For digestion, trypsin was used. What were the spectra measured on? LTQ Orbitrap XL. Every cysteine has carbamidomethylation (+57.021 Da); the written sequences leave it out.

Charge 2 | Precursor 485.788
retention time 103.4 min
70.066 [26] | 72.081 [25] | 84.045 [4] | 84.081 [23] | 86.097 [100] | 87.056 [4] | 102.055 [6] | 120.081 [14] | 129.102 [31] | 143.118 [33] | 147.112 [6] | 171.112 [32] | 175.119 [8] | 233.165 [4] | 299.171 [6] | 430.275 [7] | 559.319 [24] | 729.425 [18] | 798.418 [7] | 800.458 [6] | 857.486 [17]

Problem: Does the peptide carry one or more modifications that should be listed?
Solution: No.

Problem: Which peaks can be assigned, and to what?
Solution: y1 +R = 175.119, y4 +AIA = 430.275, y5 +E = 559.319, y7 +GI = 729.425, y8 +A = 800.458, y9 +G = 857.486, b2 +LG = 171.112, b4 +AG = 299.171, a2 = 143.118, imm. E-H2O = 84.045, imm. L/I = 86.097, imm. E = 102.055

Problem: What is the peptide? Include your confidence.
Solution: LGAGIEAIAR [99%]